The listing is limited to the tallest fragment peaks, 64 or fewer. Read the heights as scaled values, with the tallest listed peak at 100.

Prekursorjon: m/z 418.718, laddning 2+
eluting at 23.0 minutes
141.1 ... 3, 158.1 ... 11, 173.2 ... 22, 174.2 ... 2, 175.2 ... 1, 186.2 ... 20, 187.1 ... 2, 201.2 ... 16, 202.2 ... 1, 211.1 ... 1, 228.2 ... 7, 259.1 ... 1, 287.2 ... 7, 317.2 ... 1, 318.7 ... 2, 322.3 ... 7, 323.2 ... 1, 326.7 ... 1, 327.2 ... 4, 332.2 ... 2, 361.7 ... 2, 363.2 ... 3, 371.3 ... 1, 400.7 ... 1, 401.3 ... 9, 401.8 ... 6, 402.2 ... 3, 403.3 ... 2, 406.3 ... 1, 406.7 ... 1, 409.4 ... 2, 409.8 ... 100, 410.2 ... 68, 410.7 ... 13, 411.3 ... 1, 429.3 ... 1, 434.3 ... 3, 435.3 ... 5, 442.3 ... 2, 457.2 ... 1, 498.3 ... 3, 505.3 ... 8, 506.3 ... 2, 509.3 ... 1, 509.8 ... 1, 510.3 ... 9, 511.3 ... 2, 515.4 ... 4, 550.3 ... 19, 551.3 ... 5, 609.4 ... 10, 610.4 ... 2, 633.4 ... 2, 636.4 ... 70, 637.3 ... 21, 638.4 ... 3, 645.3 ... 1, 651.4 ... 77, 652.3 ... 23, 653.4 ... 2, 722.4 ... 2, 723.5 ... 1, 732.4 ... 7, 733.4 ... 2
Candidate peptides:
1) NATDIFR, 80%
2) NATDLFR, 15%
I/L variants: identical fragment masses.
Measured neutral mass: 835.421 Da
Peak labels, assuming the first:
| m/z | ion |
|---|---|
| 158.1 | a(2)+ or y(1)-NH3+ |
| 186.2 | b(2)+ |
| 287.2 | b(3)+ |
| 322.3 | y(2)+ |
| 402.2 | b(4)+ |
| 409.8 | parent-H2O++ |
| 435.3 | y(3)+ |
| 498.3 | b(5)-NH3+ |
| 515.4 | b(5)+ |
| 550.3 | y(4)+ |
| 551.3 | y(4)+ isotope |
| 651.4 | y(5)+ |
| 652.3 | y(5)+ isotope |

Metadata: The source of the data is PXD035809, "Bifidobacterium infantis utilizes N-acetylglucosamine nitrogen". The study's record names Bifidobacterium longum subsp. infantis and Bifidobacterium longum subsp. infantis ATCC 15697 = JCM 1222 = DSM 20088. Proteolysis: trypsin. Tandem mass spectra were obtained on Orbitrap Fusion. Fragment masses are of low resolution, good to about 0.5 m/z.